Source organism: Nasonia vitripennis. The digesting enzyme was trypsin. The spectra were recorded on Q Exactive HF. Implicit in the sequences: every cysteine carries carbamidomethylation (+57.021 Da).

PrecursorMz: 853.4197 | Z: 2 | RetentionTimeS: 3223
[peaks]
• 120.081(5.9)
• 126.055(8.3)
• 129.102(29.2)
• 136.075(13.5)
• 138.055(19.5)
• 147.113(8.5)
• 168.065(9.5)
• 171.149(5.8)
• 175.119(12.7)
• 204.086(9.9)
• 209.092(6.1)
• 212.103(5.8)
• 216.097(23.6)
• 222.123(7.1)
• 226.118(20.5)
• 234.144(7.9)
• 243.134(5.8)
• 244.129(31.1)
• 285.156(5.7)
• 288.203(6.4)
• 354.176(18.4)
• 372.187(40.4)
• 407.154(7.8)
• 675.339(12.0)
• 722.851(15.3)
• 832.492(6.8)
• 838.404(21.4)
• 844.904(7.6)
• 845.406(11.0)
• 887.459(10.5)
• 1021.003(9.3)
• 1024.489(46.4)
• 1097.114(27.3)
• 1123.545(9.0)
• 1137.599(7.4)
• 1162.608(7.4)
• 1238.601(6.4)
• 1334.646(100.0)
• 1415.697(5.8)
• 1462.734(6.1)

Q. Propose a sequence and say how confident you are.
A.
1. DKQPNVWYSLNGER | 99%

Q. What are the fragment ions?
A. 136.075 (imm Y); 175.119 (y1); 212.103 (internal PN); 226.118 (b2-H2O); 244.129 (b2); 285.156 (internal LNG); 354.176 (b3-H2O); 372.187 (b3); 675.339 (y6); 722.851 (y12-H2O 2+); 838.404 (y7); 844.904 (p-NH3 2+); 845.406 (p-NH3 2+ isotope); 1024.489 (y8); 1123.545 (y9); 1334.646 (y11)

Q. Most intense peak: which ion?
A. The signal at m/z 1334.646 corresponds to y11, namely the last 11 residues (PNVWYSLNGER), charge 1+.